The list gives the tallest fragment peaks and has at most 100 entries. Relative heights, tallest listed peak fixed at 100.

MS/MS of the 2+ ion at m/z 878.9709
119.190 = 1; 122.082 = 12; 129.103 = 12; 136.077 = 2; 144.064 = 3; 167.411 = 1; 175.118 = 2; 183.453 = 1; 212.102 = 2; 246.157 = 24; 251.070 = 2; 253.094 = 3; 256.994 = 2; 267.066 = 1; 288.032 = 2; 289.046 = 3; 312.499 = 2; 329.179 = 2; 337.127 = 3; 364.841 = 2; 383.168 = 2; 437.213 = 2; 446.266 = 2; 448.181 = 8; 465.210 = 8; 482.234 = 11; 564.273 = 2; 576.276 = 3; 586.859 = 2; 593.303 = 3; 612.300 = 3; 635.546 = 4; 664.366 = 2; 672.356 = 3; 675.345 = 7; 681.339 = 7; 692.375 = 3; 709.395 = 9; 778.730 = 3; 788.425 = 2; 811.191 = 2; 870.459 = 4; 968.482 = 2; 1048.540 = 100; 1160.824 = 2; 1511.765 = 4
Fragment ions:
- 175.118: y1+ +R
- 246.157: y2+ +A
- 576.276: y5+ +TND
- 675.345: y6+ +V
- 788.425: y7+ +I
- 1048.540: y9+ +PY
- 709.395: b7+
- 1511.765: b14+
- 593.303: b6-NH3+
- 692.375: b7-NH3+
- 870.459: precursor-NH3++
- 212.102: internal-PN
- 383.168: internal-GPNN
- 136.077: Imm-Y
Shortlist:
* KVGPNNVPYIVTNDAR: 0.90
Formula: C77H125N23O24 | Calculated monoisotopic mass: 1755.9268 Da | Explained intensity: 59% | Order not shown by the fragments: K1-V7, P8-Y9, T12-D14

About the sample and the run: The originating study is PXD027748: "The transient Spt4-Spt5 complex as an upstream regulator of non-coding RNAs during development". Origin (species): Paramecium tetraurelia. Recorded for this sample: material: whole-cell extract; time: beginning of sexual cycle (meiosis); medium: WGP medium, then starved; extract: anti-FLAG immunoprecipitate. Digestion was done with trypsin. Data were collected on Q Exactive.